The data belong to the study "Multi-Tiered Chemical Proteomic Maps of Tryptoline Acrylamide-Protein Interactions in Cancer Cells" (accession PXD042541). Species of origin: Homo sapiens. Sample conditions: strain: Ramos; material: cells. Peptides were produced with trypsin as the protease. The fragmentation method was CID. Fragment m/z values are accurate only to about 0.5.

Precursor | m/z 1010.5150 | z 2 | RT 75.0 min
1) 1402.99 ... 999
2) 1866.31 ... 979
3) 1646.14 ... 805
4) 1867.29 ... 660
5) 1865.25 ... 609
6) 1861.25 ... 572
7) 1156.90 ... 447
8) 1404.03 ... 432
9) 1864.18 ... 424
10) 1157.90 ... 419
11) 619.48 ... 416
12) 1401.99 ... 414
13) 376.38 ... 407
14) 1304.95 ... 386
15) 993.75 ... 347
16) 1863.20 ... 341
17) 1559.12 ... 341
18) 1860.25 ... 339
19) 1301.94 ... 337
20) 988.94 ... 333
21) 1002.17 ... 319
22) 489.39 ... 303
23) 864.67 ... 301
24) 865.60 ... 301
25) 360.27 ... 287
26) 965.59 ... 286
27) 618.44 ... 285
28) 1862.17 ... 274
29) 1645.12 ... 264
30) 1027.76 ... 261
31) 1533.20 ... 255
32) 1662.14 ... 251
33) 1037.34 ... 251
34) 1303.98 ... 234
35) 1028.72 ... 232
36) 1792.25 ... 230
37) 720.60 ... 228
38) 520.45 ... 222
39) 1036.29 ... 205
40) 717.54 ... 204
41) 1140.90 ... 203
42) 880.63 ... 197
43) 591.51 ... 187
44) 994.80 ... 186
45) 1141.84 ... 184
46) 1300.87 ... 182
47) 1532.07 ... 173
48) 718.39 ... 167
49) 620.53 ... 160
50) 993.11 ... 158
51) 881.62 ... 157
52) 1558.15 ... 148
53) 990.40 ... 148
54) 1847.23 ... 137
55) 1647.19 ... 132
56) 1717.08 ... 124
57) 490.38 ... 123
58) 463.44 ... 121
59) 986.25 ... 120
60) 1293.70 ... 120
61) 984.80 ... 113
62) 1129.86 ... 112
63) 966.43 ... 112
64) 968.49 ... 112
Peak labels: b10 at 1402.99 | b8 at 1156.90 | b10 isotope at 1404.03 | b4 at 619.48 | y11 at 1401.99 | b1 at 376.38 | b7 at 993.75 | y4 at 489.39 | y7 at 864.67 | y3 at 360.27 | y5 at 618.44 | y14 at 1645.12 | y8 at 1027.76 | b9 at 1303.98 | b5 at 720.60 | b3 at 520.45 | y6 at 717.54 | y9 at 1140.90 | b6 at 880.63 | a4 at 591.51 | b7 isotope at 994.80 | y9 isotope at 1141.84 | y10 at 1300.87 | b11 at 1532.07 | b4 isotope at 620.53 | y13 at 1558.15 | y4 isotope at 490.38 | b2 at 463.44
Sequence: (+304.21)-ASGVTC(+57.02)LYFVEEGQR
P(correct): 99%
Mods: a TMTpro tag on the N-terminus and carbamidomethylation on C6
Elemental formula: C82[13C]7H139N21[15N]2O28S
Theoretical neutral mass: 2019.0056 Da
Precursor mass error: +4.9 ppm
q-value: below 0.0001
Measured neutral mass: 2019.015 Da